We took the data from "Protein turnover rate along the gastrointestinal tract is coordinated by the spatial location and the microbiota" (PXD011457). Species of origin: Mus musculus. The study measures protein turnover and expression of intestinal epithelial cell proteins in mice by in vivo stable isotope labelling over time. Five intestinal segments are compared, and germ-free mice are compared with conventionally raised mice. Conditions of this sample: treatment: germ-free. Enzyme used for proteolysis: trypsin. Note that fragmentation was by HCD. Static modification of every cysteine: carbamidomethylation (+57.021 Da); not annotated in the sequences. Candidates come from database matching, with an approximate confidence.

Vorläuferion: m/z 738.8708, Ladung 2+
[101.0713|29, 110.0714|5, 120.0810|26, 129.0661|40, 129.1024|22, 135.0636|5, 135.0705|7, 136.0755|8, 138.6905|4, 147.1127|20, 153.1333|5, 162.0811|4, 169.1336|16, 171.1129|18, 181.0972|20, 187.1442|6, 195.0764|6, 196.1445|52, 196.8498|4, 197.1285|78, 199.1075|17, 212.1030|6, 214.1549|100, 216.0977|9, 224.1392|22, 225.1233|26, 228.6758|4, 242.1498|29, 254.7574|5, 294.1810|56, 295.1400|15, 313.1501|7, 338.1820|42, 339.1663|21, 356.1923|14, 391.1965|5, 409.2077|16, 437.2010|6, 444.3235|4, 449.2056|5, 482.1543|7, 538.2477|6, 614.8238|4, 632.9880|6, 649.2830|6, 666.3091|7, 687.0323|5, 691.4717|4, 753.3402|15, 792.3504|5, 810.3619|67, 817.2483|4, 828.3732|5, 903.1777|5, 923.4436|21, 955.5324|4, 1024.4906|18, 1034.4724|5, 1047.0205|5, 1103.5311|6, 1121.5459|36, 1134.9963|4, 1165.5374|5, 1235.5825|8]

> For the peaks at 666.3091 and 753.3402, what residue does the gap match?
Observed 87.0311, residue mass 87.0320, matched to serine (S).

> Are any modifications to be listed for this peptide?
No reportable modification.

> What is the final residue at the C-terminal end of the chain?
That is lysine (K).

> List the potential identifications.
QINPTLGSQEDFK (secure, 99%)

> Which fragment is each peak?
101.0713 (a1), 120.0810 (immonium F), 129.1024 (y1-H2O), 147.1127 (y1), 171.1129 (int. LG), 181.0972 (int. PT-H2O), 199.1075 (int. PT), 212.1030 (int. NP), 214.1549 (a2), 216.0977 (int. SQ), 224.1392 (b2-H2O), 225.1233 (b2-NH3), 242.1498 (b2), 294.1810 (y2), 295.1400 (int. NPT-H2O), 313.1501 (int. NPT), 338.1820 (b3-H2O), 339.1663 (b3-NH3), 356.1923 (b3), 391.1965 (y3-H2O), 409.2077 (y3), 538.2477 (y4), 649.2830 (y5-NH3), 666.3091 (y5), 753.3402 (y6), 792.3504 (y7-H2O), 810.3619 (y7), 923.4436 (y8), 1024.4906 (y9), 1103.5311 (y10-H2O), 1121.5459 (y10), 1165.5374 (b11-H2O), 1235.5825 (y11)

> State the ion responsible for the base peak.
Ion a2 is the peak at m/z 214.1549: the first 2 residues (QI), charge 1+, minus CO.